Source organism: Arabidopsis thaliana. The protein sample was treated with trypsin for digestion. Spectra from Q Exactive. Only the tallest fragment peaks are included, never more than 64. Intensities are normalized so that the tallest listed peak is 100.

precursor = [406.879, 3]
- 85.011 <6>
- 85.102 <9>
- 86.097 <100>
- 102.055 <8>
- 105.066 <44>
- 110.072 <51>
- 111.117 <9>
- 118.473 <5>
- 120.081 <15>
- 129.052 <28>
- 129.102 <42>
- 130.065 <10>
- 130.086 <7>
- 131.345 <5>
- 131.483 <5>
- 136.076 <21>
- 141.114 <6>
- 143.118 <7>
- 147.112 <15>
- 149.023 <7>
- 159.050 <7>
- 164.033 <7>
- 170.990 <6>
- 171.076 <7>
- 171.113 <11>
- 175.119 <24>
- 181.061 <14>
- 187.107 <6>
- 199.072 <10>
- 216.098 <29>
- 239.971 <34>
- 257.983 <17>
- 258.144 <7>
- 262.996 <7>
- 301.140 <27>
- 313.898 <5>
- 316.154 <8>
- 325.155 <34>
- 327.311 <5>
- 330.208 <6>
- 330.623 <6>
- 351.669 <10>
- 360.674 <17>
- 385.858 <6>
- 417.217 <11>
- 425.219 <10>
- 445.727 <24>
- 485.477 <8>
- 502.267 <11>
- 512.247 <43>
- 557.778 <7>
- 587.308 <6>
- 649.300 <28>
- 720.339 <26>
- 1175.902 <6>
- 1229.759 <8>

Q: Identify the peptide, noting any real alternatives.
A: SQLGLAHSYSR (confidence 0.99)

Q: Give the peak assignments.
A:
- imm. L/I, 86.097
- imm. H, 110.072
- y4, 512.247
- y5^2+, 325.155
- b2, 216.098
- y5, 649.300
- y6, 720.339
- y1, 175.119
- y8^2+, 445.727
- imm. Y, 136.076
- y6^2+, 360.674
- y9^2+, 502.267
- y7^2+, 417.217
- int. LG, 171.113
- y6-H2O^2+, 351.669
- b2-NH3, 199.072
- y3, 425.219
- y5-H2O^2+, 316.154
- y10-NH3^2+, 557.778
- int. LG-CO, 143.118

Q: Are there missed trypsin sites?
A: It has none.

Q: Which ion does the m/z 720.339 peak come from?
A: m/z 720.339 represents y6, namely the last 6 residues (AHSYSR), charge 1+.